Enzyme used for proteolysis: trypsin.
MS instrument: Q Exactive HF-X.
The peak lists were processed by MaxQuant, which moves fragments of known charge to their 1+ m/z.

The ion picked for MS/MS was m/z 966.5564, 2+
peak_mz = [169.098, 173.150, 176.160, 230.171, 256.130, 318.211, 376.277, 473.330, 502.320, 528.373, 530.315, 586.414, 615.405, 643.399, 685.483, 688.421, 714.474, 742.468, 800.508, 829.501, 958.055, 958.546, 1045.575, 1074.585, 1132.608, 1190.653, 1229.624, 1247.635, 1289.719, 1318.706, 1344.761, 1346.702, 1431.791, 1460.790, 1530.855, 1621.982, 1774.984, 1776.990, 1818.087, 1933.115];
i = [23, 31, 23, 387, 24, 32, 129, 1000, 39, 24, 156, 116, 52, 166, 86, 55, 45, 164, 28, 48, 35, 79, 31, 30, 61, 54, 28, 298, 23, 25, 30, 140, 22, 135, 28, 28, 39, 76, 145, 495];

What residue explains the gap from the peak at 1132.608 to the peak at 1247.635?
The residue matching the gap of 115.027 is aspartate (D), residue mass 115.027.

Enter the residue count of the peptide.
Peptide length = 14 residues.

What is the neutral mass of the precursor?
Multiplying (m/z − 1.00728) by 2 gives a neutral mass of 1931.098 Da.

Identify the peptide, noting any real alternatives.
DGK[TMT6plex]LVSESSDVLPK[TMT6plex]
Confidence: secure

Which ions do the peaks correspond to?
{"473.330": "y2", "230.171": "intact tag", "1247.635": "b10", "643.399": "b4", "742.468": "b5", "530.315": "b3", "1346.702": "b11", "376.277": "y1", "586.414": "y3", "685.483": "y4", "958.546": "b7", "1132.608": "b9", "1190.653": "y9", "615.405": "a4", "829.501": "b6", "714.474": "a5", "502.320": "a3", "958.055": "parent-NH3++", "1045.575": "b8", "1229.624": "b10-H2O", "800.508": "y5", "1318.706": "a11", "528.373": "internal GK[TMT6plex]L", "1289.719": "y10"}